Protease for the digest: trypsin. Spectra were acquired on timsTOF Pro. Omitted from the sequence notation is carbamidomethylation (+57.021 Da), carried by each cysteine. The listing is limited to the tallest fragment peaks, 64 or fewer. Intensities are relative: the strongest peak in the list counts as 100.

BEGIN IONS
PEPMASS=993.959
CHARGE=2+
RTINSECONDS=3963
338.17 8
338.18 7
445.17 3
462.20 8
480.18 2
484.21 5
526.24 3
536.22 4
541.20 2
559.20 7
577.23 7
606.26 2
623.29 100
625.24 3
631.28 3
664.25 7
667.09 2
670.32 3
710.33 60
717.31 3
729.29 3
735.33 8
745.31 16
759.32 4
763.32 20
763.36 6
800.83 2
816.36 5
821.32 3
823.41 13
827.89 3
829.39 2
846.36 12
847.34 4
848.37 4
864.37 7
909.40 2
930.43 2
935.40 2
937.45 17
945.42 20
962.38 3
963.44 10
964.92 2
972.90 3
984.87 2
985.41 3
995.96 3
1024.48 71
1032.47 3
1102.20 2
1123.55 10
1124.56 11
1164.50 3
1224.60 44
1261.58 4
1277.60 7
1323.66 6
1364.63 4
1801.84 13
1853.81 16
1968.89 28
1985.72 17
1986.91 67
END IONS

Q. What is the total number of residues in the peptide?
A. Number of residues: 18.

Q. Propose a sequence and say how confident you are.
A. GQFEDSVTVSNLSPGMYR 99%

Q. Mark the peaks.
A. 338.18 [y2+] | 445.17 [b4-NH3+] | 462.20 [b4+] | 526.24 [y4+] | 577.23 [b5+] | 606.26 [y5-NH3+] | 623.29 [y5+] | 664.25 [b6+] | 710.33 [y6+] | 735.33 [a7+] | 745.31 [b7-H2O+] | 763.32 [b7+] | 763.36 [y14++] | 823.41 [y7+] | 827.89 [y15++] | 846.36 [b8-H2O+] | 847.34 [b8-NH3+] | 864.37 [b8+] | 937.45 [y8+] | 945.42 [b9-H2O+] | 963.44 [b9+] | 1024.48 [y9+] | 1032.47 [b10-H2O+] | 1123.55 [y10+] | 1124.56 [y10+ 13C] | 1164.50 [b11+] | 1224.60 [y11+] | 1277.60 [b12+] | 1323.66 [y12+] | 1364.63 [b13+] | 1801.84 [y16+] | 1986.91 [precursor+]

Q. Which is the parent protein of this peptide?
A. Low-density lipoprotein receptor-related protein 11 (LOC113079037, A0A6P6NCM5, Carassius auratus), residues 198 to 215.

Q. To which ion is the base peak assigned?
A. m/z 623.29 represents y5+, namely the last 5 residues (PGMYR), charge 1+.

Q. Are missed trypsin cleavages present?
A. The peptide contains none.